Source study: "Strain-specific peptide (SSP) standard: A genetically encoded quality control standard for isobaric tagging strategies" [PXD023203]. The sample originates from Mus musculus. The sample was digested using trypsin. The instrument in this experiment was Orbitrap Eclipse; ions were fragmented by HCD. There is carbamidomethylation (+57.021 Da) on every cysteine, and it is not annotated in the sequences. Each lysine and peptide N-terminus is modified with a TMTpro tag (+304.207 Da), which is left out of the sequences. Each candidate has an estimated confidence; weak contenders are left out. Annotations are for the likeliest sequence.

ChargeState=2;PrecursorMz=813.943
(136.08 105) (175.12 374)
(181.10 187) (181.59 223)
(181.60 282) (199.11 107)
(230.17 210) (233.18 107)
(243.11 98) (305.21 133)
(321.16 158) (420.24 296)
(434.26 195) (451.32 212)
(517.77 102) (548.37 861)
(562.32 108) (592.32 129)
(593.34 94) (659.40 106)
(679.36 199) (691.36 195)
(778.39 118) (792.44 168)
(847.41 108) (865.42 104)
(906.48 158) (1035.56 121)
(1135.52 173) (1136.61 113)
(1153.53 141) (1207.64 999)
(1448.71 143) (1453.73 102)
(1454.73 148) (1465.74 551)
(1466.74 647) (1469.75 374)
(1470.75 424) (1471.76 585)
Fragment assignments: {"175.12": "y(1) +R", "593.34": "y(5)", "1035.56": "y(9)", "1136.61": "y(10) +T", "1207.64": "y(11) +A", "420.24": "b(1) +D", "592.32": "b(3) +AT", "679.36": "b(4) +S", "792.44": "b(5) +L", "906.48": "b(6) +N", "321.16": "y(2)-NH3", "136.08": "Imm-Y", "305.21": "whole tag"}
Top candidate: DATSLNQAALYR
Confidence in the match: 99%
PTMs: only the fixed ones
Calculated mass: 1625.8698 Da
Matched intensity: 32%
Cleavages seen: 8 of 11
Residues the ladder does not order: A8-Y11